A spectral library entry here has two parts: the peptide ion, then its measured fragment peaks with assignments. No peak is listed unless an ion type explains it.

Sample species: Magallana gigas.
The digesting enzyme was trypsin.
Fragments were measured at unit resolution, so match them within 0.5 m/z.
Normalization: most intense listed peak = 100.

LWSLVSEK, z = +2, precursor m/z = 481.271
272.25 13 a2
300.27 39 b2
363.26 6 y3
364.26 1 y3 13C
387.31 3 b3
462.27 6 y4
472.45 88 precursor-H2O^2
500.29 3 b4
575.42 8 y5
576.41 2 y5 13C
581.41 2 b5-H2O
582.44 1 b5-H2O 13C
599.36 2 b5
644.38 3 y6-H2O
662.41 100 y6
663.43 26 y6 13C
815.53 2 b7
848.51 5 y7
849.54 3 y7 13C
Reliability: very high, 99%